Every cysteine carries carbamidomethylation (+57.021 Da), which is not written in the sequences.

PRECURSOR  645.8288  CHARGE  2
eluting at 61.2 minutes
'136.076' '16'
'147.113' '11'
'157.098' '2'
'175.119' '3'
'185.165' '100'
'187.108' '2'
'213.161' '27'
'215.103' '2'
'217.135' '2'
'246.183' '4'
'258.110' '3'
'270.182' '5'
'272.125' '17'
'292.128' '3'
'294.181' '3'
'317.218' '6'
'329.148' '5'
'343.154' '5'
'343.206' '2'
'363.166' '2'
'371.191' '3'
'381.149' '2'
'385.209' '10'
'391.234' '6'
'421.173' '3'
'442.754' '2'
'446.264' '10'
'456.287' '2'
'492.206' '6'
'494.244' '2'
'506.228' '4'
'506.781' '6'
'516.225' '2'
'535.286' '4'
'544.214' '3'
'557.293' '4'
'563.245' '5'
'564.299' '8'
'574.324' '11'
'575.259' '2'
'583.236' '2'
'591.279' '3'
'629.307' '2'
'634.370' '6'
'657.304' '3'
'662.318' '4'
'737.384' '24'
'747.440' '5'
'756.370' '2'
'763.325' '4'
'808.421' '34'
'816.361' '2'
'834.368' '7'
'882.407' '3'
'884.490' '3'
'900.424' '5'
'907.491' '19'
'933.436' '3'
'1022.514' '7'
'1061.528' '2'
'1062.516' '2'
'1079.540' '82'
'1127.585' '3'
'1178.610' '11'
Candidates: {"YN(+0.98)GAHIVGSPFK": "high"}
Modifications: deamidation on N2 | Theoretical neutral mass: 1289.6404 Da | Matched intensity: 16% | Order not fixed by the main ion series: G3-A4, G8-S9
Marked peaks:
immonium Y: 136.076
y1: 147.113
y2: 294.181
b6++: 329.148
y3: 391.234
y8++: 442.754
y10++: 506.781
y5: 535.286
b5: 544.214
y11++: 564.299
a6: 629.307
b6: 657.304
y7: 747.440
b7: 756.370
b9-H2O: 882.407
y8: 884.490
b9: 900.424
y11: 1127.585

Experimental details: The sample analysed here came from Bombyx mori. Digestion protease: trypsin. The fragmentation method was HCD, and the measurements were made on Orbitrap Exploris 480.